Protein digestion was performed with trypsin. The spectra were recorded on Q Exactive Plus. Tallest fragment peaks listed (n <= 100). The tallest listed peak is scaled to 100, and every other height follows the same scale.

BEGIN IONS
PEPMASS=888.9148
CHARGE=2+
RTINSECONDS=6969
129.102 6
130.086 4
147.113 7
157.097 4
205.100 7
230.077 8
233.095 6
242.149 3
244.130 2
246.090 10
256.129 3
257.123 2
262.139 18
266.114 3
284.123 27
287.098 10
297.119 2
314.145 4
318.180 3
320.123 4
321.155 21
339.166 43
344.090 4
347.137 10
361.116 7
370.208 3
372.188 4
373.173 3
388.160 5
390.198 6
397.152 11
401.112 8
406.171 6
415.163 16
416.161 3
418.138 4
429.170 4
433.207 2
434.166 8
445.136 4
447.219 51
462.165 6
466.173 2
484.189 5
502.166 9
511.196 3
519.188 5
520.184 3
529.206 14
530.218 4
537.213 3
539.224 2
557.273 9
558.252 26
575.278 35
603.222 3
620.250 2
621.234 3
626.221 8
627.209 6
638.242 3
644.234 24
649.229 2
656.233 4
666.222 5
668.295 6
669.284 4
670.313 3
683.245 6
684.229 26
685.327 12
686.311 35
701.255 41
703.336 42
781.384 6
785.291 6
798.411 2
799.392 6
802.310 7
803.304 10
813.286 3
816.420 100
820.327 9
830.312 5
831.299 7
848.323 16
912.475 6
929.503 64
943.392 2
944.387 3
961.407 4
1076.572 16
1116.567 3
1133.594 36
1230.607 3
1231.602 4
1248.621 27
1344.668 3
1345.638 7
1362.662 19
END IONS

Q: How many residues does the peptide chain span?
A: The peptide has 16 residues.

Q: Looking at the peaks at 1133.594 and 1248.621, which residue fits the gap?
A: The match is aspartate (D): gap 115.027, residue mass 115.027.

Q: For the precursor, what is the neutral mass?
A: 1775.815 Da, i.e. (m/z − 1.00728) × 2.

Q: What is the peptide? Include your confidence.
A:
- [Gln->pyro-Glu]-QATMNDGFILQQGQDK, firm, 99%

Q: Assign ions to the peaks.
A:
mz,ion
129.102,y1-H2O
130.086,y1-NH3
147.113,y1
205.100,TM-CO internal
230.077,ND internal
233.095,TM internal
242.149,LQ internal
244.130,y2-H2O
246.090,MN internal
256.129,a3
257.123,QQ internal
262.139,y2
266.114,b3-H2O
284.123,b3
287.098,NDG internal
314.145,QQG internal
318.180,GFI internal
320.123,DGF internal
347.137,TMN internal
361.116,MND internal
370.208,LQQ internal
372.188,y3-H2O
373.173,y3-NH3
390.198,y3
397.152,b4-H2O
415.163,b4
418.138,MNDG internal
429.170,QGQD internal
433.207,DGFI internal
434.166,NDGF internal
447.219,y4
462.165,TMND internal
511.196,b5-H2O
529.206,b5
557.273,y5-H2O
558.252,y5-NH3
575.278,y5
626.221,b6-H2O
627.209,b6-NH3
644.234,b6
683.245,b7-H2O
684.229,b7-NH3
685.327,y6-H2O
686.311,y6-NH3
701.255,b7
703.336,y6
798.411,y7-H2O
799.392,y7-NH3
816.420,y7
820.327,a8
830.312,b8-H2O
831.299,b8-NH3
848.323,b8
912.475,y8-NH3
929.503,y8
943.392,b9-H2O
944.387,b9-NH3
961.407,b9
1076.572,y9
1116.567,y10-NH3
1133.594,y10
1230.607,y11-H2O
1231.602,y11-NH3
1248.621,y11
1345.638,y12-NH3
1362.662,y12

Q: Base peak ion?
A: The peak at m/z 816.420 is the ion y7, which here means the last 7 residues (LQQGQDK), charge 1+.

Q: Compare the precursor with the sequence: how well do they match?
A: Referenced to the computed m/z of 888.9147, the error is +0.1 ppm.

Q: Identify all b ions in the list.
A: b3, b4, b5, b6, b7, b8 and b9.